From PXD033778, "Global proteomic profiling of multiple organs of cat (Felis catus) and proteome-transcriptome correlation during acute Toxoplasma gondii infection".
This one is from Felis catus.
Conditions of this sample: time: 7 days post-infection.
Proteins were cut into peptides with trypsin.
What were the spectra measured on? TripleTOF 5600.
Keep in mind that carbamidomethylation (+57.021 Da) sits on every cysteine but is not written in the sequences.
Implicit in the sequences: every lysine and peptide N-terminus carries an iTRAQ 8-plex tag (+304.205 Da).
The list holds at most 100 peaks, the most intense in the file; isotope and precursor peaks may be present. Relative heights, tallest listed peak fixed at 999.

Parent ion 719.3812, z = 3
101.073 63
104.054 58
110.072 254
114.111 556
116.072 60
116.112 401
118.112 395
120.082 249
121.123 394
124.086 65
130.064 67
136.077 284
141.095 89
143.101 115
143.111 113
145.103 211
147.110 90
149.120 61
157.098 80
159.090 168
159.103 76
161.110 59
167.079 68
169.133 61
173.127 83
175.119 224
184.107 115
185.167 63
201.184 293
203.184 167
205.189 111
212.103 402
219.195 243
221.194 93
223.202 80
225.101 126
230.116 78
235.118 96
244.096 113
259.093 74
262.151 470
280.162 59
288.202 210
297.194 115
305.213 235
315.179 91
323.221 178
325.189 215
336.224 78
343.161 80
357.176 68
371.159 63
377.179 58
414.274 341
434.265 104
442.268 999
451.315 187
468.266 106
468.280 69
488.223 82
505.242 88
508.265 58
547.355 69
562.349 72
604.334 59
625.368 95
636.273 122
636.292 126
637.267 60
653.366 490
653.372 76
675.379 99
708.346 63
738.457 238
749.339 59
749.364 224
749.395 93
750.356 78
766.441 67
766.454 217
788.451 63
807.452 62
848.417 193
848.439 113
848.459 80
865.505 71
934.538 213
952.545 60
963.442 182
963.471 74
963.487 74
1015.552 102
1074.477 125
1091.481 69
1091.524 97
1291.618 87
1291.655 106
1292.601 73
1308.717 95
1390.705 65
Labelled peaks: 175.119 [y1 +R], 262.151 [y2 +S], 377.179 [y3 +D], 505.242 [y4 +Q], 636.273 [y5 +M], 749.364 [y6 +L], 848.439 [y7 +V], 963.442 [y8 +D], 1091.524 [y9 +Q], 1291.618 [y11 +SL], 1390.705 [y12 +V], 442.268 [b1 +H], 653.366 [b3 +PN], 766.454 [b4 +I], 865.505 [b5 +V], 952.545 [b6 +S], 1308.717 [b9 +LQD], 1074.477 [y9-NH3], 934.538 [b6-H2O], 468.266 [b6-NH3^2], 414.274 [a1], 625.368 [a3], 738.457 [a4], 325.189 [int. PNI], 343.161 [int. QDV], 357.176 [int. LQD], 104.054 [imm(M)], 110.072 [imm(H)], 305.213 [cleaved tag], 114.111 [reporter ion], 116.112 [reporter ion], 118.112 [reporter ion], 121.123 [reporter ion]
Putative peptide: HPNIVSLQDVLMQDSR
Estimated probability: 0.99
Molecular formula: C85[13C]7H154N27[15N]O29S
Cleavages seen: 14 of 15
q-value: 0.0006
Protein match: Protein kinase domain-containing protein (PPM1L, A0ABI7XY35)
Organism: Felis catus
Measured neutral mass: 2155.122 Da
Order taken from the database: P2-N3